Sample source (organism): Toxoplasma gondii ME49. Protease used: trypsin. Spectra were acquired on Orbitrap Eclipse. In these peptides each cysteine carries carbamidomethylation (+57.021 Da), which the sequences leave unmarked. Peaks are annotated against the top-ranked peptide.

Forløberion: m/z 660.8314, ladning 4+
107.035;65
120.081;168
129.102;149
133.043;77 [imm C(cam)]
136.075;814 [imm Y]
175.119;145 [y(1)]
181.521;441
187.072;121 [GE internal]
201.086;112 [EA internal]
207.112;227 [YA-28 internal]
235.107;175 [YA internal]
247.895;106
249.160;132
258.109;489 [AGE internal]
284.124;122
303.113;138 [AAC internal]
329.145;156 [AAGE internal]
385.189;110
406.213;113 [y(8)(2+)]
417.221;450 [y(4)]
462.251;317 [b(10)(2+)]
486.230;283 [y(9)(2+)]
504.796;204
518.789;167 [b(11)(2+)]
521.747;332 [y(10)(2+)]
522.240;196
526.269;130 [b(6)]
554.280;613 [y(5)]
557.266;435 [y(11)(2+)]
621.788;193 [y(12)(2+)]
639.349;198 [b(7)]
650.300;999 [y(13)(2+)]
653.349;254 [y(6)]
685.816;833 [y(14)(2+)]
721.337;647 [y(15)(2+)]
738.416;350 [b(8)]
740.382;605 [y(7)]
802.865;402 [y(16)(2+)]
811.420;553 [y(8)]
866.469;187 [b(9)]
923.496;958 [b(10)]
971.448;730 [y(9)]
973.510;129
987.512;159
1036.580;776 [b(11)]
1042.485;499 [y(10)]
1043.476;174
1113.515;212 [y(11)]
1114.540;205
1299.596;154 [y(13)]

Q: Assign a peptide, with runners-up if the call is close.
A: AGGPDKIVQGLYAAGEAACASVHGANR (0.99)

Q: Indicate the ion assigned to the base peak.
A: For m/z 650.300, the assignment is y(13)(2+): the last 13 residues (GEAACASVHGANR), charge 2+.